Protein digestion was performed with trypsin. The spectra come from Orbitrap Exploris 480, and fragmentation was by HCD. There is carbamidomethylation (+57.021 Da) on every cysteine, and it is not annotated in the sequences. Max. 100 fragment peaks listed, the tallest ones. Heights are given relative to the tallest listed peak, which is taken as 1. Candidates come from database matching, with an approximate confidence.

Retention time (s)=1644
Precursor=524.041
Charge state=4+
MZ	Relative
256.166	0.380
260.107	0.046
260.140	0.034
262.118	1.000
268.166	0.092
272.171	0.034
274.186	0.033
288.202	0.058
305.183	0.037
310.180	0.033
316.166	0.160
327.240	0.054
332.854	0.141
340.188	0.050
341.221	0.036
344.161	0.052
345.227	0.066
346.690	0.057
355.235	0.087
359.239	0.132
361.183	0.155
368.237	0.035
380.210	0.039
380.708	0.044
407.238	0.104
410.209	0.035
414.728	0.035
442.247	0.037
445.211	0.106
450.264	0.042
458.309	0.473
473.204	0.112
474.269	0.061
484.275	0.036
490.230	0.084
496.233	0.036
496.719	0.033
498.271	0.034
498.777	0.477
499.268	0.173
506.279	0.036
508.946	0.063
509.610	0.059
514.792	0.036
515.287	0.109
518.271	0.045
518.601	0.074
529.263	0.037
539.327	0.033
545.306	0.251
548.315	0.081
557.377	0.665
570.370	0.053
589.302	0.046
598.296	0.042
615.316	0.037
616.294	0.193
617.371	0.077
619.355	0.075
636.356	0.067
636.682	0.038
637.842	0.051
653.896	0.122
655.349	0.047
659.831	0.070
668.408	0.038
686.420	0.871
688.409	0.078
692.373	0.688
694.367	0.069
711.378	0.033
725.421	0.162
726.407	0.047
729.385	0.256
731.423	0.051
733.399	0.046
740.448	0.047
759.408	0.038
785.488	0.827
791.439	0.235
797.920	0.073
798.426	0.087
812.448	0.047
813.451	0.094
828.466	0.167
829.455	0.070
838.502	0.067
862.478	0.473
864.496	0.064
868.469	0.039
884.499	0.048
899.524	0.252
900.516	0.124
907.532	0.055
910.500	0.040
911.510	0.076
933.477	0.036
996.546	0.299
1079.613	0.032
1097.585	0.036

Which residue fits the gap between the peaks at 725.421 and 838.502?
Gap: 113.081 | Match: leucine or isoleucine (L/I) | Residue mass: 113.084

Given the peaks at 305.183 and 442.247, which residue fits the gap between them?
Here the gap is 137.064, a match for histidine (H) with its residue mass of 137.059.

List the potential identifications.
{"SVAKLPELCVPAVISSHSAK": 0.99}

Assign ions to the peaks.
* 305.183 = y3
* 332.854 = y10(3+)
* 414.728 = y8(2+)
* 442.247 = y4
* 498.777 = y10(2+)
* 529.263 = y5
* 548.315 = y11(2+)
* 598.296 = y6-H2O
* 616.294 = y6
* 636.356 = y18(3+)
* 711.378 = y7-H2O
* 725.421 = b7
* 729.385 = y7
* 797.920 = y15(2+)
* 798.426 = y15(2+) M+1
* 828.466 = y8
* 838.502 = b8
* 996.546 = y10
* 1079.613 = b10-H2O
* 1097.585 = b10

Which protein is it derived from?
ABC1 domain protein (MXAN_0725, Q1DED0), residues 213 to 232.

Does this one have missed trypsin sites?
The chain stayed uncut after K4, which makes 1.

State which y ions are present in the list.
y3, y4, y5, y6, y7, y8, y10, y11, y15 and y18.

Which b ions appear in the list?
b7, b8 and b10.